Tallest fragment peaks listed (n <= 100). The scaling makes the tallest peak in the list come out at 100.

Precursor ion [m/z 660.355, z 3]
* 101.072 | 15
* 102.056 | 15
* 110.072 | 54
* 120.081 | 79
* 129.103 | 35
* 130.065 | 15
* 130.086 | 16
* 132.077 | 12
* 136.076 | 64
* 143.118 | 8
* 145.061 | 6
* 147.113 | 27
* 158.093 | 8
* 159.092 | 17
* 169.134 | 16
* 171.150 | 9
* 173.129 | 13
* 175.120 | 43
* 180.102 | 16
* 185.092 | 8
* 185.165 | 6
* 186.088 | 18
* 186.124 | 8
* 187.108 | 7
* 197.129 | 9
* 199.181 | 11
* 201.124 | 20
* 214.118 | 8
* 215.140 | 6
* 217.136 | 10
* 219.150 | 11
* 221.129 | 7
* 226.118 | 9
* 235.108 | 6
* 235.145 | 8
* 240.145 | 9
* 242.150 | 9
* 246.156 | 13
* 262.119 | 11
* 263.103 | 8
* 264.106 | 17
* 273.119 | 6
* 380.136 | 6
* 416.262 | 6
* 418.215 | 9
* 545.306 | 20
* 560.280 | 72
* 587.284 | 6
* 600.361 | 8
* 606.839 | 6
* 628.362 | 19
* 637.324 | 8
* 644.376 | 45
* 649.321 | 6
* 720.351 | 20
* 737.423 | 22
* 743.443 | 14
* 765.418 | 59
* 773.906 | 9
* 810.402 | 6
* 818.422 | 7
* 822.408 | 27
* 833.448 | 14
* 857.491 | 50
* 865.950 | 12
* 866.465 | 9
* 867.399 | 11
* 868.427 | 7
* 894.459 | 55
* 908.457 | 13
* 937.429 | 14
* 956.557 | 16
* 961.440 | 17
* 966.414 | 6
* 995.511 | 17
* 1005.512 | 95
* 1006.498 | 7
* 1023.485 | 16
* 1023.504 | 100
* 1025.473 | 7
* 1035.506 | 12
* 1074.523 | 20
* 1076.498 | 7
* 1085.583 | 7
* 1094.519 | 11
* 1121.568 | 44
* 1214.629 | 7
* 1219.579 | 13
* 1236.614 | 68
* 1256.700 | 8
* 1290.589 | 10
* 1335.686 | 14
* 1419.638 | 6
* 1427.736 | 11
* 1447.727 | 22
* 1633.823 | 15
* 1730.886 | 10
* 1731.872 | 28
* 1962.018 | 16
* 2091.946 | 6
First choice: NFRPIHEEVNVVELQR (99%)
Monoisotopic mass: 1978.0385 Da; Backbone bonds with an ion: 11 of 15; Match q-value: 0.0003; Taxon: Trypanosoma brucei; Order not shown by the fragments: N1-F2, R3-I5, L14-Q15
Explained peaks:
101.072	immonium Q
102.056	immonium E
110.072	immonium H
120.081	immonium F
158.093	y1-NH3
175.120	y1
262.119	b2
416.262	y3
545.306	y4
600.361	a5
628.362	b5
644.376	y5
737.423	a6
743.443	y6
765.418	b6
857.491	y7
866.465	a7
894.459	b7
956.557	y8
995.511	a8
1023.504	b8
1219.579	b10-NH3
1236.614	b10
1335.686	b11

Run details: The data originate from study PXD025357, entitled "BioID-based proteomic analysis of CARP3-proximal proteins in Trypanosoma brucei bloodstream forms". Species sampled: Trypanosoma brucei. Recorded for this sample: material: cells; time: bloodstream form. The protease here was trypsin. MS instrument: Q Exactive. The peak lists were processed by MaxQuant, which moves fragments of known charge to their 1+ m/z.